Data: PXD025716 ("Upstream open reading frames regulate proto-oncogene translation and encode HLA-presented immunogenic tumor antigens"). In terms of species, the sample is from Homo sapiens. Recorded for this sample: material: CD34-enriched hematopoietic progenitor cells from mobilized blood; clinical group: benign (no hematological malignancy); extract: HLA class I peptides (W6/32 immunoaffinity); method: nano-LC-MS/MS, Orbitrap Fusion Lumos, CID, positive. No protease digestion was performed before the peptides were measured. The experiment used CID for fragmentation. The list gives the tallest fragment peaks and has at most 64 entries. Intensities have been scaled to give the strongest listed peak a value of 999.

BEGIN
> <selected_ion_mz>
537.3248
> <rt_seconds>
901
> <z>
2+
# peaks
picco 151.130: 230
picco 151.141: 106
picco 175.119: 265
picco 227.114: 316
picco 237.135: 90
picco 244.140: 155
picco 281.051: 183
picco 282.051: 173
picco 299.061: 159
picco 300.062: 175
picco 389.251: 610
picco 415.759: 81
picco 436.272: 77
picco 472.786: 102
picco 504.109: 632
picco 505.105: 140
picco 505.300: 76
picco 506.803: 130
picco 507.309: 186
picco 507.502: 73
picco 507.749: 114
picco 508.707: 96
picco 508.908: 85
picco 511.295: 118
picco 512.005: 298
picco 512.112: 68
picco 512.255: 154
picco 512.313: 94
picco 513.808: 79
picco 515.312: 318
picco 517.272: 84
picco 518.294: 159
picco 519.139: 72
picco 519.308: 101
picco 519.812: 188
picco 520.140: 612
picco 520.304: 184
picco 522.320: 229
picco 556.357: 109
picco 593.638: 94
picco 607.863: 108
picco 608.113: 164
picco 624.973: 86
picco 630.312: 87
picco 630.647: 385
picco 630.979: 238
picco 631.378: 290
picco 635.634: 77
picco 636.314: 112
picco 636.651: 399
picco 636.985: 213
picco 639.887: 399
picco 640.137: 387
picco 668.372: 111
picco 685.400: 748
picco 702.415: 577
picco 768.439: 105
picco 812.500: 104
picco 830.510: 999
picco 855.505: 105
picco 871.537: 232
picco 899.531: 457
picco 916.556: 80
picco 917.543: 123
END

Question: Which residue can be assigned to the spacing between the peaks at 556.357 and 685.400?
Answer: The gap is 129.043, which matches glutamate (E), residue mass 129.043.

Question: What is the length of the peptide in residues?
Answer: Residues: 9.

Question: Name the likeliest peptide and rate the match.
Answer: SRKALETLR
Match confidence: 0.99

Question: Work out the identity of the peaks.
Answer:
ion	m/z
y1	175.119
b2-NH3	227.114
b2	244.140
y3	389.251
y7++	415.759
y4	518.294
b5	556.357
y5	631.378
b6-NH3	668.372
b6	685.400
y6	702.415
b7-H2O	768.439
y7-H2O	812.500
y7	830.510
a8	871.537
b8	899.531

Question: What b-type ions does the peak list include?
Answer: b2, b5, b6 and b8.

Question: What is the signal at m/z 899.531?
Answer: That peak, m/z 899.531, is b8: the first 8 residues (SRKALETL), charge 1+.

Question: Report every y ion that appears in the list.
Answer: y1, y3, y4, y5, y6 and y7.

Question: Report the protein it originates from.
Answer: Induced myeloid leukemia cell differentiation protein Mcl-1 (MCL1, Q07820), residues 206 to 214.